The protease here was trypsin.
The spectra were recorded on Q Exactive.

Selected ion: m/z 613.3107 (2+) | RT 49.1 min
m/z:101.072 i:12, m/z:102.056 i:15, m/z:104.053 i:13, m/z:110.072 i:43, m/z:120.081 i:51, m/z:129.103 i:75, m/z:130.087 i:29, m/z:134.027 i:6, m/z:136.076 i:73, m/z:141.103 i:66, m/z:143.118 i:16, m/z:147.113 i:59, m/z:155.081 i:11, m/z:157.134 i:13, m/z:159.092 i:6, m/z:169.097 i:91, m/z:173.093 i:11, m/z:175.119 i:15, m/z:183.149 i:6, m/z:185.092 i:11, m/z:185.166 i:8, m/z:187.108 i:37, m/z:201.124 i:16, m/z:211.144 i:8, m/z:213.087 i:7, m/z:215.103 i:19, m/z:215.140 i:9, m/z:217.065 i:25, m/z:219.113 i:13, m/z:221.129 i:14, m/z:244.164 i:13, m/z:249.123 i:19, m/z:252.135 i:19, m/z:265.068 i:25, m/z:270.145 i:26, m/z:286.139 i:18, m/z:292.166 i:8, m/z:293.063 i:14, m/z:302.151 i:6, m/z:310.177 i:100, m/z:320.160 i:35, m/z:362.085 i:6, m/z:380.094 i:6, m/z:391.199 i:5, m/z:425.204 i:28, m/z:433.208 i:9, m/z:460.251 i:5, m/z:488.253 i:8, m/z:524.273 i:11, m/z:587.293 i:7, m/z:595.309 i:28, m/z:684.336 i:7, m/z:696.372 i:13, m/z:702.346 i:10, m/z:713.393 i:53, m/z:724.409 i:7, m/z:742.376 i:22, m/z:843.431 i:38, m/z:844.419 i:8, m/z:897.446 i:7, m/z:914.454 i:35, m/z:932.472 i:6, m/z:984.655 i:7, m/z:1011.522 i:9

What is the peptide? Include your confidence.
{"VDPATFAVDYK": "confident"}

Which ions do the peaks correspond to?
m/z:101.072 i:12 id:unassigned, m/z:102.056 i:15 id:unassigned, m/z:104.053 i:13 id:unassigned, m/z:110.072 i:43 id:unassigned, m/z:120.081 i:51 id:Imm-F, m/z:129.103 i:75 id:y1-H2O, m/z:130.087 i:29 id:y1-NH3, m/z:134.027 i:6 id:unassigned, m/z:136.076 i:73 id:Imm-Y, m/z:141.103 i:66 id:int PA-CO, m/z:143.118 i:16 id:unassigned, m/z:147.113 i:59 id:y1, m/z:155.081 i:11 id:int AT-H2O, m/z:157.134 i:13 id:unassigned, m/z:159.092 i:6 id:unassigned, m/z:169.097 i:91 id:int PA, m/z:173.093 i:11 id:int AT, m/z:175.119 i:15 id:unassigned, m/z:183.149 i:6 id:unassigned, m/z:185.092 i:11 id:int DP-CO, m/z:185.166 i:8 id:unassigned, m/z:187.108 i:37 id:a2, m/z:201.124 i:16 id:unassigned, m/z:211.144 i:8 id:unassigned, m/z:213.087 i:7 id:int DP, m/z:215.103 i:19 id:b2, m/z:215.140 i:9 id:unassigned, m/z:217.065 i:25 id:unassigned, m/z:219.113 i:13 id:int FA, m/z:221.129 i:14 id:int TF-CO, m/z:244.164 i:13 id:unassigned, m/z:249.123 i:19 id:int TF, m/z:252.135 i:19 id:int PAT-H2O, m/z:265.068 i:25 id:unassigned, m/z:270.145 i:26 id:int PAT, m/z:286.139 i:18 id:int AVD, m/z:292.166 i:8 id:y2-H2O, m/z:293.063 i:14 id:unassigned, m/z:302.151 i:6 id:int ATF-H2O, m/z:310.177 i:100 id:y2, m/z:320.160 i:35 id:int ATF, m/z:362.085 i:6 id:unassigned, m/z:380.094 i:6 id:unassigned, m/z:391.199 i:5 id:int ATFA, m/z:425.204 i:28 id:y3, m/z:433.208 i:9 id:int FAVD, m/z:460.251 i:5 id:unassigned, m/z:488.253 i:8 id:int PATFA, m/z:524.273 i:11 id:y4, m/z:587.293 i:7 id:unassigned, m/z:595.309 i:28 id:y5, m/z:684.336 i:7 id:b7-H2O, m/z:696.372 i:13 id:unassigned, m/z:702.346 i:10 id:b7, m/z:713.393 i:53 id:unassigned, m/z:724.409 i:7 id:unassigned, m/z:742.376 i:22 id:y6, m/z:843.431 i:38 id:y7, m/z:844.419 i:8 id:unassigned, m/z:897.446 i:7 id:y8-NH3, m/z:914.454 i:35 id:y8, m/z:932.472 i:6 id:unassigned, m/z:984.655 i:7 id:unassigned, m/z:1011.522 i:9 id:y9

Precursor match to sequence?
With a calculated m/z of 613.3086, the error comes to +3.4 ppm.

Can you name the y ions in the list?
y1, y2, y3, y4, y5, y6, y7, y8 and y9.

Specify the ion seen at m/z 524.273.
At m/z 524.273: y4, corresponding to the last 4 residues (VDYK), charge 1+.

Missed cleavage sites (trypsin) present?
No.